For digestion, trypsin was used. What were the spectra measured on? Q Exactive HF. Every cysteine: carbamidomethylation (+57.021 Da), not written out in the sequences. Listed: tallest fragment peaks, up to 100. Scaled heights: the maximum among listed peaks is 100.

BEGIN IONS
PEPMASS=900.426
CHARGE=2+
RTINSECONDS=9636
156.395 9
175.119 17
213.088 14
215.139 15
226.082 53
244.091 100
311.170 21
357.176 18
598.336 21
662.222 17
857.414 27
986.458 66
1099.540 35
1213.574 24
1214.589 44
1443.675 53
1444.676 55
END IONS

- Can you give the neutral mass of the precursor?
  From (m/z − 1.00728) × 2 we get 1798.837 Da.

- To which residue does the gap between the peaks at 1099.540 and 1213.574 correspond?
  Here the gap is 114.034, a match for asparagine (N) with its residue mass of 114.043.

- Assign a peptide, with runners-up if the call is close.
  ENITENLESGDYFIR, 99%

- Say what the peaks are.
  y1 (175.119); int. IT (215.139); b2-H2O (226.082); b2 (244.091); b3 (357.176); y4 (598.336); y7 (857.414); y8 (986.458); y9 (1099.540); y10 (1213.574); y12 (1443.675); y12+i (1444.676)

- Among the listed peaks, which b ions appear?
  b2 and b3.

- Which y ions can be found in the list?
  y1, y4, y7, y8, y9, y10 and y12.

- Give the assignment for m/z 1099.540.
  Ion y9 is the peak at m/z 1099.540: the last 9 residues (LESGDYFIR), charge 1+.